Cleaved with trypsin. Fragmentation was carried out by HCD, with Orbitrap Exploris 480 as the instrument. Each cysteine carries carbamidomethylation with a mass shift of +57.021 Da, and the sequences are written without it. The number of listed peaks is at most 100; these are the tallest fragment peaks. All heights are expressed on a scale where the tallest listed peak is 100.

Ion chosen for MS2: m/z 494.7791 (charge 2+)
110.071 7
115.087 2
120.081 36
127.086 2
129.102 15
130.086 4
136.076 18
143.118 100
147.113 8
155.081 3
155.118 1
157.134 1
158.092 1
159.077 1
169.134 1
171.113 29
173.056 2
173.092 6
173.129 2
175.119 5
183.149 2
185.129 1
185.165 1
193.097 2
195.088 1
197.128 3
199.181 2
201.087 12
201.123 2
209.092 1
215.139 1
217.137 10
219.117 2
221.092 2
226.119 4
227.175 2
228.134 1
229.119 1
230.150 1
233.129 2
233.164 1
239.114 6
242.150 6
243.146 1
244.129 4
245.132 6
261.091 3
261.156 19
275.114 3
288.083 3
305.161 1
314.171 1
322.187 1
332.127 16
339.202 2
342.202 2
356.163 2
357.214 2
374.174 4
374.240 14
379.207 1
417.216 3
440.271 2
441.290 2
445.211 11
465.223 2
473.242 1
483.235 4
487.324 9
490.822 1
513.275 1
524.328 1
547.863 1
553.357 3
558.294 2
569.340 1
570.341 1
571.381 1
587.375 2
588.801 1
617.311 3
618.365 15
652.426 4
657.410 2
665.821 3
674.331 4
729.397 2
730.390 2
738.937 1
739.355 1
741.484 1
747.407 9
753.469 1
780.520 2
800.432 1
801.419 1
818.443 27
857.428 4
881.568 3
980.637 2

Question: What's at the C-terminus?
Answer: K (lysine).

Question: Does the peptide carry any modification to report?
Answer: No.

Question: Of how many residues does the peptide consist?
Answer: The peptide has 9 residues.

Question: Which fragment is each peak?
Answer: 147.113 = y1 +K | 261.156 = y2 +N | 374.240 = y3 +L | 487.324 = y4 +L | 618.365 = y5 +M | 747.407 = y6 +E | 818.443 = y7 +A | 171.113 = b2 +GI | 242.150 = b3 +A | 129.102 = y1-H2O | 130.086 = y1-NH3 | 243.146 = y2-H2O | 244.129 = y2-NH3 | 357.214 = y3-NH3 | 729.397 = y6-H2O | 800.432 = y7-H2O | 801.419 = y7-NH3 | 143.118 = a2 | 157.134 = internal-IA-CO | 173.092 = internal-AE-CO | 185.129 = internal-IA | 199.181 = internal-LL-CO | 201.087 = internal-AE | 227.175 = internal-LL | 228.134 = internal-LN | 261.091 = internal-EM | 314.171 = internal-IAE | 332.127 = internal-AEM | 356.163 = internal-EML-H2O | 374.174 = internal-EML | 445.211 = internal-IAEM

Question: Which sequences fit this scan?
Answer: GIAEMLLNK
Posterior probability: 99%
Could also be: none
Likely interfering peptide: MITGPYGYLVTKVLHRK (4+), giving 245.132 = b2 | 440.271 = y3 | 553.357 = y4 | 652.426 = y5 | 780.520 = y6 | 881.568 = y7 | 980.637 = y8